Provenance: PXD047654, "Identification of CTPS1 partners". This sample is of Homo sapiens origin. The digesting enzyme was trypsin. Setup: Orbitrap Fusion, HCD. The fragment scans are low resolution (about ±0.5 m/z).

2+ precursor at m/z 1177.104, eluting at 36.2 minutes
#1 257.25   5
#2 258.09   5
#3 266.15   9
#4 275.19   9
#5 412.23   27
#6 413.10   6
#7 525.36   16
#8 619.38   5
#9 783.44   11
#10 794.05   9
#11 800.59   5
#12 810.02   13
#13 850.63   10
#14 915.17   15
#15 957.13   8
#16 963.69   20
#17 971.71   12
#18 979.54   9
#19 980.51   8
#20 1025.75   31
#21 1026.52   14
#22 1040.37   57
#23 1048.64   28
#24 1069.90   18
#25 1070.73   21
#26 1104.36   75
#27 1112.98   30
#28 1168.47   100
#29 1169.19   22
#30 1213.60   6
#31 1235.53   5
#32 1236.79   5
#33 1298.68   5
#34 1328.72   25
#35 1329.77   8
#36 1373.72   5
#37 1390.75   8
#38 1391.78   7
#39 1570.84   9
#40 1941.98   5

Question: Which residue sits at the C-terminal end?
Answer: Lysine, symbol K.

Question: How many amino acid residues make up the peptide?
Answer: A total of 21 residues.

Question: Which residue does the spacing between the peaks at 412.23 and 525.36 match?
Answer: Taking the difference yields 113.13, in agreement with leucine or isoleucine (L/I), residue mass 113.08.

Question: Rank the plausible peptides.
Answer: KLADRESALASADLEEEIHQK
ID confidence: 99%
Could also be: none close

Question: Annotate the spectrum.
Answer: y2-H2O at 257.25; y2-NH3 at 258.09; y2 at 275.19; y3 at 412.23; y3 13C at 413.10; y4 at 525.36; y6 or b7-NH3 at 783.44; b7 at 800.59; b16++ at 850.63; b17++ at 915.17; y17++ at 963.69; b18++ at 971.71; y8 at 1025.75; b19++ at 1040.37; b20++ or y20-H2O++ at 1104.36; y20++ at 1112.98; p-H2O++ at 1168.47; b12 at 1213.60; y11 at 1298.68; b13 at 1328.72; b13 13C at 1329.77; b15 at 1570.84; b18 at 1941.98

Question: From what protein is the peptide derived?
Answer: RNA-binding protein 34 (RBM34, P42696), residues 118 to 138.

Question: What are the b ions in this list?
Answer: b7, b12, b13, b15, b16, b17, b18 and b19.